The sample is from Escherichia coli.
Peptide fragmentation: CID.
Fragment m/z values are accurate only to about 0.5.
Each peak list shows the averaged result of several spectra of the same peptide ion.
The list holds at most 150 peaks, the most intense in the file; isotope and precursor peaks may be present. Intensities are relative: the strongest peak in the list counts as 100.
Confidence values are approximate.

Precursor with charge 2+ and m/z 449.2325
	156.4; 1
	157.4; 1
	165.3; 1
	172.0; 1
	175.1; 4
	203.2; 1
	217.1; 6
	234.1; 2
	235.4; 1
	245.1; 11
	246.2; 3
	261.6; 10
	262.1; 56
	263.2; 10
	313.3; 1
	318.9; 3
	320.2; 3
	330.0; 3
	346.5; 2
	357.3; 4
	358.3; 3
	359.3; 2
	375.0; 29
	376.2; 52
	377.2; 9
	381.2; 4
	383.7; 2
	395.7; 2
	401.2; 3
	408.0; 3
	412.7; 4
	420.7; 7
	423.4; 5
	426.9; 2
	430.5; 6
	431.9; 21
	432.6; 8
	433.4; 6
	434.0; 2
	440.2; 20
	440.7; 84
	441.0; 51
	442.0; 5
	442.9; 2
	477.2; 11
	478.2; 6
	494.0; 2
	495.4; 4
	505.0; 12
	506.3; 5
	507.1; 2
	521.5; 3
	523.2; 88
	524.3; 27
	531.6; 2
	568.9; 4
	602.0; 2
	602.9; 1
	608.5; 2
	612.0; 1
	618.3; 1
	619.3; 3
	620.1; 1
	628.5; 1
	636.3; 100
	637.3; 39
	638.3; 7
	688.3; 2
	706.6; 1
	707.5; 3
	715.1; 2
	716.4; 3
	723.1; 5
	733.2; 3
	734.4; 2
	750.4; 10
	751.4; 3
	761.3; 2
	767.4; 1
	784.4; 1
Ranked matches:
1. FNLFNSR [0.99]
Modified residues: none; Molecular formula: C41H60N12O11; Monoisotopic mass: 896.4505 Da; Explained intensity: 58%; Species: Escherichia coli
Marked peaks: 175.1: y1 | 234.1: a2 | 245.1: b2-NH3 or y2-NH3 | 262.1: y2 or b2 | 376.2: y3 | 377.2: y3 isotope | 440.2: precursor-H2O 2+ | 441.0: precursor-NH3 2+ | 506.3: y4-NH3 | 523.2: y4 | 524.3: y4 isotope | 636.3: y5 | 637.3: y5 isotope | 750.4: y6 | 751.4: y6 isotope